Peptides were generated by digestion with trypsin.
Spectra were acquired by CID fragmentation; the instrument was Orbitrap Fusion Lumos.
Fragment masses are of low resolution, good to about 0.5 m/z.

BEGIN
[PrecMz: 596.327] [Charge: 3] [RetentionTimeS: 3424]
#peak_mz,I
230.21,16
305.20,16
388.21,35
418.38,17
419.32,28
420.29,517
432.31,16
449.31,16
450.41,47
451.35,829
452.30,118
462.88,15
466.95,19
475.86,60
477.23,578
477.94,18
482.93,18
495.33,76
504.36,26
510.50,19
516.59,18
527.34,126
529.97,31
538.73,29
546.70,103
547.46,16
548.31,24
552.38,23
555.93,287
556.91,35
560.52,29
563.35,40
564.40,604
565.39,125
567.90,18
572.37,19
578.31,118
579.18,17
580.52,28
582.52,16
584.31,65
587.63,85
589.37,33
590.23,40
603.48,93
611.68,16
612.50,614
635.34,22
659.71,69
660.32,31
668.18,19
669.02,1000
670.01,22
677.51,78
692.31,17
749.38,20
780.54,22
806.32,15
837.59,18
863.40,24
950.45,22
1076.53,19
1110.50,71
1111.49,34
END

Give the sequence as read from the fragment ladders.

The 3+ precursor at m/z 596.327 corresponds to a neutral mass of 1785.959 Da.

With water plus a proton (19.018) as the starting point, the y ladder from the C-terminus reads:
y1 451.35: +432.33 = K(+304.21)
y2 564.40: +113.05 = L/I
y3 677.51: +113.11 = L/I
y4 780.54: +103.03 = C
MH+ - last y ion: 1006.43 = a gap, not read here

We read the b series from the N-terminus, starting from a proton (1.007):
b1 419.32: +418.31 = N with the terminal +304.21
b3 635.34: +216.02 = tentatively C + L/I, or D + T, or E + S, order unknown
b 863.40: +228.06 = tentatively D + L/I, or E + V, or M + P, or N + N, order unknown
b 950.45: +87.05 = S
b 1110.50: +160.05 = tentatively C + G, order unknown
MH+ minus water minus the last b ion: 658.46 = a gap, not read here

Joining the ladders at b 950.45 and y 780.54: 56.98 = G

These singly charged ions give only part of the sequence: [TMTpro]-N<gap 216.02><gap 228.06>SGCLLK[TMTpro]. Leu and Ile weigh the same, so both are written L.

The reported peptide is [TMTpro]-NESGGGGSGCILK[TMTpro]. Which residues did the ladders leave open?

The gap of 216.02 is ES, calculated 216.075.
The gap of 228.06 is GGGG, calculated 228.086.
The whole peptide comes to 1785.954 Da, against 1785.959 measured.

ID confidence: 99%
Ions assigned: 451.35 -> y1+, 564.40 -> y2+, 677.51 -> y3+, 780.54 -> y4+, 419.32 -> b1+, 635.34 -> b3+, 863.40 -> b7+, 950.45 -> b8+, 475.86 -> b8++, 504.36 -> b9++, 1110.50 -> b10+, 555.93 -> b10++, 612.50 -> b11++, 669.02 -> b12++, 495.33 -> b9-H2O++, 546.70 -> b10-H2O++, 603.48 -> b11-H2O++, 452.30 -> y1+ M+1, 565.39 -> y2+ M+1, 1111.49 -> b10+ M+1